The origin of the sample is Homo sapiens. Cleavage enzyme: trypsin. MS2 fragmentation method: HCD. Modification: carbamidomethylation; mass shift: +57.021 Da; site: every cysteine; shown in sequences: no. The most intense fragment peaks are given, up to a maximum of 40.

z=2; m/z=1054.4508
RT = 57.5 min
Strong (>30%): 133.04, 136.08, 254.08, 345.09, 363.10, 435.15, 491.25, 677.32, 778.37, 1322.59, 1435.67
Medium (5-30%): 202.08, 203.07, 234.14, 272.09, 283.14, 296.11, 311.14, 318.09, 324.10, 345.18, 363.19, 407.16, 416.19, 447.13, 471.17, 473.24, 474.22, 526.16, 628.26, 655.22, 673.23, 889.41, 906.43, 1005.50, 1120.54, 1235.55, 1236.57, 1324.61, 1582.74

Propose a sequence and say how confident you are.
* DSCYFLSDDVQTWQESK (confidence 99%)

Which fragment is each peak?
133.04,imm(C(cam))
136.08,imm(Y)
203.07,b2
234.14,y2
283.14,internal YF-CO
296.11,internal CY-CO
311.14,internal YF
318.09,internal SDD
324.10,internal CY
345.09,b3-H2O
345.18,y3-H2O
363.10,b3
363.19,y3
416.19,internal QTW
471.17,internal CYF
473.24,y4-H2O
474.22,y4-NH3
491.25,y4
526.16,b4
655.22,b5-H2O
673.23,b5
677.32,y5
778.37,y6
889.41,y7-NH3
906.43,y7
1005.50,y8
1120.54,y9
1235.55,y10
1322.59,y11
1435.67,y12
1582.74,y13